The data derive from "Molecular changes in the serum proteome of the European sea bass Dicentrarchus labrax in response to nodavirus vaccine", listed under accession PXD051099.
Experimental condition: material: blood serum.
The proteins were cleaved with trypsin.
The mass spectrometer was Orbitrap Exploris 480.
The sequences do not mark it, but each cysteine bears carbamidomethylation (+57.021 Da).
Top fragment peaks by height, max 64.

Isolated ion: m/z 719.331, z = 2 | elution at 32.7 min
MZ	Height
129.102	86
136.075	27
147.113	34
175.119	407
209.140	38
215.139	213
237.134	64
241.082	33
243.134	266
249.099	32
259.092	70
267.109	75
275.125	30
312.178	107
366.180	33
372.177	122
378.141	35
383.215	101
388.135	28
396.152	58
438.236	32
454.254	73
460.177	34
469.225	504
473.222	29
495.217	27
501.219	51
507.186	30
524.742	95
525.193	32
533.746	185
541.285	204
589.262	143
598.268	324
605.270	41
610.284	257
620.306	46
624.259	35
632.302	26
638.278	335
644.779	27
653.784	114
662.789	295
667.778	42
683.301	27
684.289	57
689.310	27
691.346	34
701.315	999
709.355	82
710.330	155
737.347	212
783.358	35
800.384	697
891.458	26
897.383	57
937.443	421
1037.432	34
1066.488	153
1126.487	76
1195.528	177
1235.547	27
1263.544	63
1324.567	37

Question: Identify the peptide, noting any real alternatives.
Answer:
* IEEEHVCSAAHR (confidence 0.99)

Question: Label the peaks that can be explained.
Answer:
| m/z | ion |
|---|---|
| 175.119 | y1 |
| 209.140 | internal-HV-CO |
| 215.139 | a2 |
| 237.134 | internal-HV |
| 241.082 | internal-EE-H2O |
| 243.134 | b2 |
| 249.099 | internal-EH-H2O |
| 259.092 | internal-EE |
| 267.109 | internal-EH |
| 312.178 | y2 |
| 366.180 | internal-EHV |
| 372.177 | b3 |
| 378.141 | internal-EEH-H2O |
| 383.215 | y3 |
| 388.135 | internal-EEE |
| 396.152 | internal-EEH |
| 454.254 | y4 |
| 469.225 | y8(2+) |
| 473.222 | a4 |
| 495.217 | internal-EEHV |
| 501.219 | b4 |
| 524.742 | y9-H2O(2+) |
| 525.193 | internal-EEEH |
| 533.746 | y9(2+) |
| 541.285 | y5 |
| 589.262 | y10-H2O(2+) |
| 598.268 | y10(2+) |
| 610.284 | a5 |
| 638.278 | b5 |
| 653.784 | y11-H2O(2+) |
| 662.789 | y11(2+) |
| 683.301 | y6-H2O |
| 684.289 | y6-NH3 |
| 701.315 | y6 |
| 709.355 | a6 |
| 710.330 | p-H2O(2+) |
| 737.347 | b6 |
| 783.358 | y7-NH3 |
| 800.384 | y7 |
| 897.383 | b7 |
| 937.443 | y8 |
| 1037.432 | b9-H2O |
| 1066.488 | y9 |
| 1126.487 | b10 |
| 1195.528 | y10 |
| 1235.547 | a11 |
| 1263.544 | b11 |
| 1324.567 | y11 |

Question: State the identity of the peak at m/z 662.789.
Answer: That's y11(2+) at m/z 662.789, in other words the last 11 residues (EEEHVCSAAHR), charge 2+.

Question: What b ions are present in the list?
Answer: b2, b3, b4, b5, b6, b7, b10 and b11.

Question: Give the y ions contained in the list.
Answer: y1, y2, y3, y4, y5, y6, y7, y8, y9, y10 and y11.